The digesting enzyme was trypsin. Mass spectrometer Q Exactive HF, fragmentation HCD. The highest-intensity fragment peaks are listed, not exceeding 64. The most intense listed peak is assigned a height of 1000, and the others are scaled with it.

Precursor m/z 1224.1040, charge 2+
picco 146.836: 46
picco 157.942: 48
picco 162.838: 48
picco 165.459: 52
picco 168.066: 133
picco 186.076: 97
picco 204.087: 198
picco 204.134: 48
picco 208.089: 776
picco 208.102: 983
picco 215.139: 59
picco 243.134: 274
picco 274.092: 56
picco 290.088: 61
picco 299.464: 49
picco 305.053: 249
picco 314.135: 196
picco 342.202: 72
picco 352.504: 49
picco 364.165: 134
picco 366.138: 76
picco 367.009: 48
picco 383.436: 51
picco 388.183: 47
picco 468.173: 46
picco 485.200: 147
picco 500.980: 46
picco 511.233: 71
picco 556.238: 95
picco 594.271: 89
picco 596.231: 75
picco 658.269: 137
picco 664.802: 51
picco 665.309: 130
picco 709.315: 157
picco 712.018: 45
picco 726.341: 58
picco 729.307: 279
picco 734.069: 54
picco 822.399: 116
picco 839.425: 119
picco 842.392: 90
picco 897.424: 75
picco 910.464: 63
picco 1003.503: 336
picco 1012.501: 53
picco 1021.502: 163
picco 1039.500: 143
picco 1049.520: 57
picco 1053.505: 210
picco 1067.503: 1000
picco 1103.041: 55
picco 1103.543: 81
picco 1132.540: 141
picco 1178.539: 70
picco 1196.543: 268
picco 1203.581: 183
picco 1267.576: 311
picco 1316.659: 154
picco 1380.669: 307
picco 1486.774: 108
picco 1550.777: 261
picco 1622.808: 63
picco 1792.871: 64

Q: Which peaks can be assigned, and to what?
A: y2 at 204.134, y3 at 364.165, y4 at 511.233, y5 at 658.269, y6 at 729.307, y7 at 842.392, y9 at 1067.503, y10 at 1196.543, y11 at 1267.576, y12 at 1380.669, y14 at 1550.777, y17 at 1792.871, y20(2+) at 1053.505, y21(2+) at 1103.041, b2 at 243.134, b3 at 342.202, b9 at 897.424, y5-CH4SO at 594.271, y6-CH4SO at 665.309, y9-CH4SO at 1003.503, y10-CH4SO at 1132.540, y10-H2O at 1178.539, y11-CH4SO at 1203.581, y12-CH4SO at 1316.659, y14-CH4SO at 1486.774, y20-CH4SO(2+) at 1021.502, b11-H2O at 1049.520, a2 at 215.139, internal-PTD at 314.135, internal-PTDGN at 485.200, internal-PTDGNA at 556.238, y21(2+) iso1 at 1103.543

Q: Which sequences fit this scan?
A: LEVPTDGNAGLLAEPQIAM(+15.99)FC(+57.02)GK
Conf.: near certain

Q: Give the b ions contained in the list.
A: b2, b3 and b9.